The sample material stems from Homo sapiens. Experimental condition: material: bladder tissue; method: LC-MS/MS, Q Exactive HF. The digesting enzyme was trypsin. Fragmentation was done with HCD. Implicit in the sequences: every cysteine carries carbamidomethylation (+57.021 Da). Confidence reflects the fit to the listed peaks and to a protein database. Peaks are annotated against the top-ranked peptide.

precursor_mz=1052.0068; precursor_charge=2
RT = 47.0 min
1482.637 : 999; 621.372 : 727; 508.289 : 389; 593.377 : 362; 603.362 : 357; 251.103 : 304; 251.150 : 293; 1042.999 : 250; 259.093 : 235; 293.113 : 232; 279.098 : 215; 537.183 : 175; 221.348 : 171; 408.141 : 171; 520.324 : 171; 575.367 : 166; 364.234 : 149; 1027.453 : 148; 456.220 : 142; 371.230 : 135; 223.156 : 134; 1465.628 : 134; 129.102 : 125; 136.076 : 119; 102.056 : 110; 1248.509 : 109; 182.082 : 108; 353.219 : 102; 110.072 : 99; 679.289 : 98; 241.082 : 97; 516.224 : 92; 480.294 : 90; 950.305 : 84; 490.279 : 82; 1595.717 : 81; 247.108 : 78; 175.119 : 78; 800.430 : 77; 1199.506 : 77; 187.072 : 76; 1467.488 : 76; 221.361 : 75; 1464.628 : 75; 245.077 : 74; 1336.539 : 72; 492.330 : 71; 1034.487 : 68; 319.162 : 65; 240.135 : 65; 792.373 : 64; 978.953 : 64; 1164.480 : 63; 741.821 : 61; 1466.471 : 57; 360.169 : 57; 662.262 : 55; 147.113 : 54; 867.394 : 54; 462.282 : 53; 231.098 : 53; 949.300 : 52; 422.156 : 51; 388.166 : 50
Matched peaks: 147.113: y1 +K, 319.162: y3 +GD, 456.220: y4 +H, 1027.453: y9, 1199.506: y11 +GD, 1482.637: y13 +PW, 741.821: y13(2+), 1595.717: y14 +I, 371.230: b3 +EKL, 508.289: b4 +H, 621.372: b5 +I, 978.953: b17(2+), 129.102: y1-H2O, 1464.628: y13-H2O, 240.135: b2-H2O, 353.219: b3-H2O, 490.279: b4-H2O, 603.362: b5-H2O, 102.056: a1, 480.294: a4, 593.377: a5, 1042.999: parent-H2O(2+), 223.156: internal LH-CO, 251.150: internal LH, 364.234: internal LHI, 492.330: internal KLHI, 110.072: imm H
Possible identities:
1) EKLHIPWGDNSNQQHGDK, probability 90%
Elemental formula: C90H135N29O30; Bonds covered: 8 of 17; Protein match: Guanine nucleotide-binding protein subunit alpha-13 (GNA13, Q14344); Location: 104-121; Protein's organism: Homo sapiens; Precursor neutral mass: 2101.999 Da; Stretches of unproven order: E1-L3, P6-W7, G8-D9, N10-Q14, G16-D17